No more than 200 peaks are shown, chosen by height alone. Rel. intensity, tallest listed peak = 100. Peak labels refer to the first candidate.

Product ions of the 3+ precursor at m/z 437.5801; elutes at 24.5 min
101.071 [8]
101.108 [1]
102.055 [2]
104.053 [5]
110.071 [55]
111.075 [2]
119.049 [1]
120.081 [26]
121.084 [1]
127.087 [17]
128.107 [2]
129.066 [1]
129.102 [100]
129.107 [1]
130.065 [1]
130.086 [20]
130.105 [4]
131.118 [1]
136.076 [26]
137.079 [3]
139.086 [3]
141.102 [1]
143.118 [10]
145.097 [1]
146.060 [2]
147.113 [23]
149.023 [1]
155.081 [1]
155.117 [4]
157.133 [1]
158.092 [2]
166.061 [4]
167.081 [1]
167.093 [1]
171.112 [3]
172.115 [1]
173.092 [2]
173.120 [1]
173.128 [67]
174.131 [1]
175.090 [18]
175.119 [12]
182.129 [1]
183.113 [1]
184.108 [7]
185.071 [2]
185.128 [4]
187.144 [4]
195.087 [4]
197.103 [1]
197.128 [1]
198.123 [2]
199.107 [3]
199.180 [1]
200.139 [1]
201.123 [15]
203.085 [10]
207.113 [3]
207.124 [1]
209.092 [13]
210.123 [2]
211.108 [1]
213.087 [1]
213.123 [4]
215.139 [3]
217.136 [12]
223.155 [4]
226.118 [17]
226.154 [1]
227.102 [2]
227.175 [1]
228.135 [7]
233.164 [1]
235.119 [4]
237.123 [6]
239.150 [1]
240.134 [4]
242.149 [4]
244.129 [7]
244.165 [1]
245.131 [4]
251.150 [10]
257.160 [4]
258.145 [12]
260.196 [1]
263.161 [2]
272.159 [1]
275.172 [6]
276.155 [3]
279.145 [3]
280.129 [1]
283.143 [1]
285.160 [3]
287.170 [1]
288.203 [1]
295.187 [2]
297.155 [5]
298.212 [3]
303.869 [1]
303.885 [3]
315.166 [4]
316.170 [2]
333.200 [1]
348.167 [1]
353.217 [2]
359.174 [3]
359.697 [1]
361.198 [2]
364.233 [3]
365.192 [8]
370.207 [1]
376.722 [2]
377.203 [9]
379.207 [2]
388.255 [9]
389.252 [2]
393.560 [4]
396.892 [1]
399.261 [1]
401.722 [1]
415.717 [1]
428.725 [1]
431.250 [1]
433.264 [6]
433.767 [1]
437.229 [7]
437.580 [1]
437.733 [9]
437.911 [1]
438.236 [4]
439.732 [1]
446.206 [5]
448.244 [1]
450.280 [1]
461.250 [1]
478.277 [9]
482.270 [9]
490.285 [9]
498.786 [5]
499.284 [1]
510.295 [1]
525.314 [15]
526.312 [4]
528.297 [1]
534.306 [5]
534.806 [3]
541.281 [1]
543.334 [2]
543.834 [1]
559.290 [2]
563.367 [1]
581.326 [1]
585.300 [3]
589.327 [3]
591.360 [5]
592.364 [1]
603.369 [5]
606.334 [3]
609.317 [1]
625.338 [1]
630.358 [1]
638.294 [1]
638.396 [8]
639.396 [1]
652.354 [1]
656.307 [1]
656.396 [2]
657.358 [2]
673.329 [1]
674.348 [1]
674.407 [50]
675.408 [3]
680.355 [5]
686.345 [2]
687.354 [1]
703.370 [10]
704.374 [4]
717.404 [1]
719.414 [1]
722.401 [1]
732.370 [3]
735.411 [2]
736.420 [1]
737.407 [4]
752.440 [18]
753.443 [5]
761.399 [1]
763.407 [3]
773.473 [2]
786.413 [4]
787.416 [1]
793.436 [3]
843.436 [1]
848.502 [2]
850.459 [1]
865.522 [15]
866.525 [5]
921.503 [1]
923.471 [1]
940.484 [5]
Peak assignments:
m/z 101.071: Imm-Q
m/z 101.108: Imm-K
m/z 104.053: Imm-M
m/z 110.071: Imm-H
m/z 111.075: Imm-H M+1
m/z 129.102: y1-H2O
m/z 130.086: y1-NH3
m/z 147.113: y1
m/z 226.118: b2-H2O
m/z 227.102: b2-NH3
m/z 244.129: b2
m/z 257.160: y2-H2O
m/z 258.145: y2-NH3
m/z 263.161: y4 2+
m/z 275.172: y2
m/z 287.170: a3
m/z 297.155: b3-H2O
m/z 315.166: b3
m/z 316.170: internal AMI
m/z 359.174: internal MIN
m/z 364.233: internal LHI
m/z 365.192: internal NLH
m/z 376.722: y6 2+
m/z 379.207: internal HIQ
m/z 388.255: y3
m/z 433.264: y7 2+
m/z 433.767: y7 2+ M+1
m/z 437.580: parent 3+
m/z 437.911: parent 3+ M+1
m/z 446.206: b4
m/z 478.277: internal INLH
m/z 498.786: y8 2+
m/z 499.284: y8 2+ M+1
m/z 525.314: y4
m/z 534.306: y9 2+
m/z 534.806: y9 2+ M+1
m/z 541.281: b5-H2O
m/z 559.290: b5
m/z 638.396: y5
m/z 639.396: y5 M+1
m/z 656.307: b6-NH3
m/z 673.329: b6
m/z 735.411: y6-NH3
m/z 736.420: y6-NH3 M+1
m/z 752.440: y6
m/z 753.443: y6 M+1
m/z 786.413: b7
m/z 787.416: b7 M+1
m/z 848.502: y7-NH3
m/z 865.522: y7
m/z 866.525: y7 M+1
m/z 923.471: b8
Likeliest peptide: N[+0.9840]KAMINLHIQK
Confidence in the match: 0.99
Modifications: deamidation on N1
Molecular formula: C57H99N17O16S
Calculated monoisotopic mass: 1309.7176 Da
Precursor error: +0.6 ppm
Share of listed intensity explained: 41%
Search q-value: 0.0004
Neutral mass: 1309.718 Da
Order not shown by the fragments: N1-K2

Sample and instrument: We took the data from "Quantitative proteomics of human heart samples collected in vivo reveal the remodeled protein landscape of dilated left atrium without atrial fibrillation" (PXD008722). Sampled organism(s): Homo sapiens. Conditions of this sample: material: right atrium biopsy; clinical group: mitral valve regurgitation; fraction: 6. The proteins were cleaved with trypsin. Spectra from Q Exactive, fragmentation method HCD.